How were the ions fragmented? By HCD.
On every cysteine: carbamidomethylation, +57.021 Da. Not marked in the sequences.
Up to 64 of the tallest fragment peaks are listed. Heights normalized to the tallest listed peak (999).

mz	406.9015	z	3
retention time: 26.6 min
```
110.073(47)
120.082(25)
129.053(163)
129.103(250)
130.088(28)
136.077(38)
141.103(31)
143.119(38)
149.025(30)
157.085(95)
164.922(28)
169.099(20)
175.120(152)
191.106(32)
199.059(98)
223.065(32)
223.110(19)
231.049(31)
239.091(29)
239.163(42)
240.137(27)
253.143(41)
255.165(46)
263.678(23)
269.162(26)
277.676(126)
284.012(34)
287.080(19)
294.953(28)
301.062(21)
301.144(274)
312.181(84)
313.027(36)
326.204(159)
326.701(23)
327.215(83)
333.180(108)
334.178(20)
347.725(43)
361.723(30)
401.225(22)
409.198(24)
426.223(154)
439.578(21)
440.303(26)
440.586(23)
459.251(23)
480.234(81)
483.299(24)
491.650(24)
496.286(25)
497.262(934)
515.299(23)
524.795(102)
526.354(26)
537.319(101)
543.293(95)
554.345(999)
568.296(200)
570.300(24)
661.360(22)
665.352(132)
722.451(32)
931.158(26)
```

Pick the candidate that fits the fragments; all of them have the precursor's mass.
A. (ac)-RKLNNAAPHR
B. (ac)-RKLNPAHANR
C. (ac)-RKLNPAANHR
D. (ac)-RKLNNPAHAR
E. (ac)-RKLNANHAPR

Option: C; peptide: (ac)-RKLNPAANHR.

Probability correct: 0.99
Marked peaks: imm H at 110.073, internal PA-CO at 141.103, internal PA at 169.099, y1 at 175.120, internal PAA at 240.137, b4-NH3++ at 269.162, b4++ at 277.676, y2 at 312.181, b5++ at 326.204, b2 at 327.215, y6++ at 333.180, b6++ at 361.723, parent-NH3+++ at 401.225, y3-NH3 at 409.198, y3 at 426.223, b3 at 440.303, y4-NH3 at 480.234, y4 at 497.262, a4 at 526.354, b4-NH3 at 537.319, b4 at 554.345, y5 at 568.296, y6 at 665.352